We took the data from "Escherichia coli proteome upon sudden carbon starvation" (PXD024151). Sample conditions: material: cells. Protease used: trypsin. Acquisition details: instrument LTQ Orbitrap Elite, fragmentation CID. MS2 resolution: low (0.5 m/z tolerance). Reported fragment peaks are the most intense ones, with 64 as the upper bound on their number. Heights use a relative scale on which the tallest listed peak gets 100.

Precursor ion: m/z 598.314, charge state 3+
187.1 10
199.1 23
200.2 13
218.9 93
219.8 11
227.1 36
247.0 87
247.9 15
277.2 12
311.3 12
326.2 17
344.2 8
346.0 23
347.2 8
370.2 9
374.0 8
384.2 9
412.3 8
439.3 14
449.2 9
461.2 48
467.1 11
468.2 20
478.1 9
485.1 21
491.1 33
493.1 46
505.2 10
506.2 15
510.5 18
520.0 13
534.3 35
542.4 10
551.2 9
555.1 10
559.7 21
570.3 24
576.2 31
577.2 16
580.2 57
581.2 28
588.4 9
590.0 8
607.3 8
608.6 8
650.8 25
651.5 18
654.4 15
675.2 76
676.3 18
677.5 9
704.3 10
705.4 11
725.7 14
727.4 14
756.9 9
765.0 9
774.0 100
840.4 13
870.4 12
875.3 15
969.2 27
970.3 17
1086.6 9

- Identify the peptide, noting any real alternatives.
  FVVM[Oxidation]PGRDTVVDVQSK
Certainty: high

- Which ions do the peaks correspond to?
  y4	461.2
y5	576.2
y6	675.2
y8	875.3
y12(2+)	650.8
y14(2+)	774.0
b2	247.0
b3	346.0
b4	493.1
b5	590.0
b10(2+)	559.7
y3-H2O	344.2
a2	218.9
y5 iso1	577.2
y6 iso1	676.3

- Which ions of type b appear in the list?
  b2, b3, b4, b5 and b10.

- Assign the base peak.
  The annotation at m/z 774.0 is y14(2+), which stands for the last 14 residues (VMPGRDTVVDVQSK), charge 2+.

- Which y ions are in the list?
  y4, y5, y6, y8, y12 and y14.

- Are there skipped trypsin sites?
  The sequence shows 1: after R7.